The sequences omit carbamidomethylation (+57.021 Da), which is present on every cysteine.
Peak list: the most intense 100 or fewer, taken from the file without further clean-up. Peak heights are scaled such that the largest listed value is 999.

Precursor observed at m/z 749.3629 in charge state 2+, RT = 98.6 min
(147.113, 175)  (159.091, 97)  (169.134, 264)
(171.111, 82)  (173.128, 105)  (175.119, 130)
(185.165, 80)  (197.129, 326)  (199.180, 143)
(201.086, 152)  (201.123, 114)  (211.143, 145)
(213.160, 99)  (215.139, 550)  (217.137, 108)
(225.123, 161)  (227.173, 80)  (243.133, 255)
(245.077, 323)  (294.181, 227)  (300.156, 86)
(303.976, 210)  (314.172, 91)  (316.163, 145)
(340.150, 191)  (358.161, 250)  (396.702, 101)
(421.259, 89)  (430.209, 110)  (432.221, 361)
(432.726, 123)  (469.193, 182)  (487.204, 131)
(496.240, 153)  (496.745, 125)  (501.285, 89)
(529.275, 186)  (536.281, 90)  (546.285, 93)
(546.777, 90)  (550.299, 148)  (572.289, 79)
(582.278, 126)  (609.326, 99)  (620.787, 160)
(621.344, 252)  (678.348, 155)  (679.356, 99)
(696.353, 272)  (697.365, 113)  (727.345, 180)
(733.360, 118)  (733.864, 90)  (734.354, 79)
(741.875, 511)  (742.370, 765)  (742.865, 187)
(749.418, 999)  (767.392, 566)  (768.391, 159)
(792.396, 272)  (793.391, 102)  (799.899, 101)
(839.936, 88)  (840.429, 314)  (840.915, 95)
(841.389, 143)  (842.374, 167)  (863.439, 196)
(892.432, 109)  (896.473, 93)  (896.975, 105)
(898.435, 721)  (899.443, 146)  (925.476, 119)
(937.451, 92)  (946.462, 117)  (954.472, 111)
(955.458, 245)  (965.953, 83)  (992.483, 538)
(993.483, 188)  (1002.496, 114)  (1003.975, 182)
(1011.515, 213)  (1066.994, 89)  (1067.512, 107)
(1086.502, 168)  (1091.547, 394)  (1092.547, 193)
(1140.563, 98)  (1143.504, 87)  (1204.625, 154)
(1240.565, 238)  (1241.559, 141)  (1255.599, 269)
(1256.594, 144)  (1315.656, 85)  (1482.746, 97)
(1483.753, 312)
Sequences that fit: {"ELDELMASLSDFK": 0.99}
Modifications: none; Calculated mass: 1496.7069 Da; Error: +2.9 ppm; Matched intensity: 28%; Source protein: Paxillin (PXN, A0AAA9SQ71); Residues: 264-276; Organism: Bos taurus; Measured neutral mass: 1496.711 Da; Order not fixed by the main ion series: E1-L2, S10-D11
Ions assigned:
147.113: y1
215.139: a2
225.123: b2-18
243.133: b2
294.181: y2
340.150: b3-18
358.161: b3
469.193: b4-18
487.204: b4
496.240: y4
582.278: b5-18
609.326: y5
678.348: y6-18
679.356: y6-18 iso1
696.353: y6
767.392: y7
768.391: y7 iso1
898.435: y8
899.443: y8 iso1
1011.515: y9
1140.563: y10
1255.599: y11
1256.594: y11 iso1
Probably mixed in: HIADLAGNAEVILPVPAFNVINGGSHAGNK [z=4] - b5 550.299, y8 727.345, b8 792.396, y9 841.389, b9 863.439, y10 954.472, b10 992.483, b11 1091.547, b12 1204.625, y15 1482.746

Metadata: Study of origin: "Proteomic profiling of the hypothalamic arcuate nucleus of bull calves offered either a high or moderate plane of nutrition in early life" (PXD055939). organism=Bos taurus. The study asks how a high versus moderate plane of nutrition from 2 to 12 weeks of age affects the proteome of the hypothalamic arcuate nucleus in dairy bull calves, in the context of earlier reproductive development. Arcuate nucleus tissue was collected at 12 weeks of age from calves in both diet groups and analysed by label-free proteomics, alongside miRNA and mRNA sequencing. Sample details: material: hypothalamic arcuate nucleus. Proteins were cut into peptides with trypsin. Acquired on Q Exactive HF with HCD.